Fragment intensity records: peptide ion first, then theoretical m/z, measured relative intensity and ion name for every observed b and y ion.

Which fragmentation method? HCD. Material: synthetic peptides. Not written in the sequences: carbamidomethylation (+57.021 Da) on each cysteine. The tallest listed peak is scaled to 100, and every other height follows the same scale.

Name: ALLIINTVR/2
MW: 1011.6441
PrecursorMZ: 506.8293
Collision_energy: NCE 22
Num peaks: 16
175.119 4 y1
185.128 54 b2
274.187 3 y2
298.213 62 b3
301.685 2 y5²⁺
358.227 3 y6²⁺
375.235 4 y3
411.297 27 b4
414.769 42 y7²⁺
471.311 4 y8²⁺
489.278 32 y4
524.381 7 b5
602.362 100 y5
715.446 77 y6
828.530 62 y7
838.540 1 b8

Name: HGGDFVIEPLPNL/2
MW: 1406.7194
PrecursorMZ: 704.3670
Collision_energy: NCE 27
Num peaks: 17
132.102 1 y1
246.145 7 y2
343.198 100 y3
363.682 1 b7²⁺
367.136 1 b4
428.203 4 b8²⁺
456.282 2 y4
476.730 4 b9²⁺
514.204 3 b5
533.272 1 b10²⁺
553.334 12 y5
613.273 11 b6
682.377 3 y6
726.357 16 b7
855.400 35 b8
952.452 4 b9
1065.536 65 b10

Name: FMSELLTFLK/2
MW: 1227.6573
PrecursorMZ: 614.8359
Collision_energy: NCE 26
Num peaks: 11
147.113 4 y1
260.197 2 y2
279.116 19 b2
366.148 3 b3
407.265 4 y3
508.313 9 y4
621.397 9 y5
734.481 10 y6
863.524 6 y7
950.556 100 y8
1081.596 9 y9